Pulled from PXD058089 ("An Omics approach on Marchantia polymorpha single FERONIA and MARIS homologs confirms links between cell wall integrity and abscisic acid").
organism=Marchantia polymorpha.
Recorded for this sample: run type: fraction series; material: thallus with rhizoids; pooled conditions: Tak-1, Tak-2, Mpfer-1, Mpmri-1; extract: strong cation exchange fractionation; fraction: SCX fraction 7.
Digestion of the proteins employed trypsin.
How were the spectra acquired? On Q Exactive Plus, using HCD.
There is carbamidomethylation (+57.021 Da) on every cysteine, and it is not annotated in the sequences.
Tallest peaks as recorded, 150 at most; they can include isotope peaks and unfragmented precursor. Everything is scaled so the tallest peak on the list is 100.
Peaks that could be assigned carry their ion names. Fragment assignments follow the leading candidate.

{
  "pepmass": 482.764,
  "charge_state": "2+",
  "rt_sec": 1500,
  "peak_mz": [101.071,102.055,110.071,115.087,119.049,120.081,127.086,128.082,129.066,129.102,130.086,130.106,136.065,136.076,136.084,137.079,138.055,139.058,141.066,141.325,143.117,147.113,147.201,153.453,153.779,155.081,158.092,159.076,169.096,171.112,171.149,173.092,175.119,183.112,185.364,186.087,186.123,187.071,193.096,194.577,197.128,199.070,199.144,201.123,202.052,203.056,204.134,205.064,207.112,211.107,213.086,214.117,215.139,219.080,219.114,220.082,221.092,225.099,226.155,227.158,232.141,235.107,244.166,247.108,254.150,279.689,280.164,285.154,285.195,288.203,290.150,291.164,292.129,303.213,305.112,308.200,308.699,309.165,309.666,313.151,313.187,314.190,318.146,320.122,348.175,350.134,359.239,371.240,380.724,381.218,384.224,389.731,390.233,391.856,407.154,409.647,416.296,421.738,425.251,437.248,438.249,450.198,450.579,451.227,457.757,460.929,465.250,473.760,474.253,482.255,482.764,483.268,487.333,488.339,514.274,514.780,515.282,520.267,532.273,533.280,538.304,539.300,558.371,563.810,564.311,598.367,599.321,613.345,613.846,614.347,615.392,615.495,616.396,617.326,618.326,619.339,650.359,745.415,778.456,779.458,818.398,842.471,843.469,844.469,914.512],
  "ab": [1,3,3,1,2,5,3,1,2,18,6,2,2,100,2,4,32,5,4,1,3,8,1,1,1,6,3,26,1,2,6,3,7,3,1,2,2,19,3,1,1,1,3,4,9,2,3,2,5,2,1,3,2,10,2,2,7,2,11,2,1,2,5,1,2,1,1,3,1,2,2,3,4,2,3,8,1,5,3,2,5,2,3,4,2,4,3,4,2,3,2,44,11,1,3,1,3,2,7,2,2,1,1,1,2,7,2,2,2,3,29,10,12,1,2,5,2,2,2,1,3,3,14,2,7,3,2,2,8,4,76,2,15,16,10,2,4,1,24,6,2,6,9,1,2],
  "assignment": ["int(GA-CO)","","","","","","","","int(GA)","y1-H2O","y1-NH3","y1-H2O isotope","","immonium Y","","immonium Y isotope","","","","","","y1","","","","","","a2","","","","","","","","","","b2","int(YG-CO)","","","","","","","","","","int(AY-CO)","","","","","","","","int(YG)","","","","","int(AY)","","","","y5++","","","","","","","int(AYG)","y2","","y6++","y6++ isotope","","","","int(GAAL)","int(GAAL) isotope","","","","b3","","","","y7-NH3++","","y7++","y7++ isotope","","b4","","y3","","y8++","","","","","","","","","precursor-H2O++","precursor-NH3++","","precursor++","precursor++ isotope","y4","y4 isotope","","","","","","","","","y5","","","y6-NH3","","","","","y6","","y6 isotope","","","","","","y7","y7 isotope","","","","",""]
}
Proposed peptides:
- DAYGAALRK - secure, 99%
Calculated mass: 963.5138 Da | Matched intensity: 59% | Bond coverage: 8 of 8 | Precursor neutral mass: 963.513 Da | Stretches of unproven order: none
Probably co-isolated: AM(ox)VVNAPKPGTASGK/3 at m/z 481.93, with 204.134 y2, 219.080 b2, 291.164 y3, 318.146 b3, 617.326 y7, 745.415 y8, 842.471 y9